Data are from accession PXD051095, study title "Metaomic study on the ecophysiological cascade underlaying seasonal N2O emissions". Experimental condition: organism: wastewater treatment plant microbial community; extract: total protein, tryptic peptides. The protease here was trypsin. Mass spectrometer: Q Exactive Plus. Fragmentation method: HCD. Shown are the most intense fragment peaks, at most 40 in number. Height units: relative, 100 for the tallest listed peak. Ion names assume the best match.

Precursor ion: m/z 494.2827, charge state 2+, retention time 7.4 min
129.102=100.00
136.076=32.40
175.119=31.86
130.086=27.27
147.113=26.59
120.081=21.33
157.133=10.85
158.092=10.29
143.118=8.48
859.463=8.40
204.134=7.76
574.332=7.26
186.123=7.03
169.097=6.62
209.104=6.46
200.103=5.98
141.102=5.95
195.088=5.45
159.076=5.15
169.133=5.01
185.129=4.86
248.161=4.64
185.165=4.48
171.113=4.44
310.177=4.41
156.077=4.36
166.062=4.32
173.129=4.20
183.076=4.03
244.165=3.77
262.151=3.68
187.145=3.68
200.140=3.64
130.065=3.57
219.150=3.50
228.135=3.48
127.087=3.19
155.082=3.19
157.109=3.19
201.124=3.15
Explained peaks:
175.119	y1 +R
262.151	y2 +S
574.332	y5 +QAI
859.463	y8 +GLD
186.123	b2 +KG
157.109	y1-H2O
158.092	y1-NH3
169.097	b2-NH3
Top hit: KGLDQAISR (confidence 99%)
Modifications: none
Precursor mass error: -0.0 ppm
Share of listed intensity explained: 19%
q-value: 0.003
Observed mass: 986.551 Da